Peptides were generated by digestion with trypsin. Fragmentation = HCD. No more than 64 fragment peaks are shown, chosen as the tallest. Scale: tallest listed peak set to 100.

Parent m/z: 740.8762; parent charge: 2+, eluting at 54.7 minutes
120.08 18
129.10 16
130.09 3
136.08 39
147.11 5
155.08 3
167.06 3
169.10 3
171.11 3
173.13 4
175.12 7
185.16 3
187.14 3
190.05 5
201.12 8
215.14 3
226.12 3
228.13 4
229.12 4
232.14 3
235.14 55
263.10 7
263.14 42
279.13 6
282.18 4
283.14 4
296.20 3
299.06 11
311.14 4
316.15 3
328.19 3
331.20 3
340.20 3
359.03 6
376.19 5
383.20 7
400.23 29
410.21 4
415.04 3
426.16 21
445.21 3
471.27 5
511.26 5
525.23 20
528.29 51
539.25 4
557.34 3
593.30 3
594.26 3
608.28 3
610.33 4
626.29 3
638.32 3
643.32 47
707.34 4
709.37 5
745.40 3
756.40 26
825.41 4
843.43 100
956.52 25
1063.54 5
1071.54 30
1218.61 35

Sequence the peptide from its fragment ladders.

Precursor m/z 740.8762, charge 2+, neutral mass 1479.738 Da.

In the y series, reading runs from the C-terminus and begins at water plus a proton (19.018):
y1 175.12: +156.10 = R
y2 232.14: +57.02 = G
y4 400.23: +168.09 = possibly A + P
y5 471.27: +71.04 = A
y6 528.29: +57.02 = G
y7 643.32: +115.03 = D
y8 756.40: +113.08 = L/I
y9 843.43: +87.03 = S
y10 956.52: +113.09 = L/I
y11 1071.54: +115.02 = D
y12 1218.61: +147.07 = F
Between the last y ion and the whole peptide (MH+): 262.14 = possibly V + Y

Here is the b series, read from the N-terminus and starting from a proton (1.007):
b2 263.14: +262.13 = possibly V + Y
b3 410.21: +147.07 = F
b4 525.23: +115.02 = D
b5 638.32: +113.09 = L/I

Sequence with mass gaps: (262.13 Da)FDLSLDGA(168.09 Da)GR. Mass does not tell L from I, so L stands for either.

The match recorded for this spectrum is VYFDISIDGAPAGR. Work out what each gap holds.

262.13 Da is VY, whose residues add up to 262.132.
168.09 Da is PA, whose residues add up to 168.090.
Total: 1479.736 Da calculated, 1479.738 Da from the precursor.

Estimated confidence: high
Peak assignments: immonium F (120.08) | immonium Y (136.08) | int(AP) (169.10) | int(IS-CO) (173.13) | y1 (175.12) | int(IS) (201.12) | int(GAP) (226.12) | int(DI) (229.12) | y2 (232.14) | a2 (235.14) | int(FD) (263.10) | b2 (263.14) | int(YF-CO) (283.14) | int(YF) (311.14) | int(DIS) (316.15) | int(FDI) (376.19) | y4-NH3 (383.20) | y4 (400.23) | b3 (410.21) | int(YFD) (426.16) | y5 (471.27) | b4 (525.23) | y6 (528.29) | int(YFDI) (539.25) | a5 (610.33) | y7-NH3 (626.29) | b5 (638.32) | y7 (643.32) | b6-H2O (707.34) | y8 (756.40) | y9-H2O (825.41) | y9 (843.43) | y10 (956.52) | y11 (1071.54) | y12 (1218.61)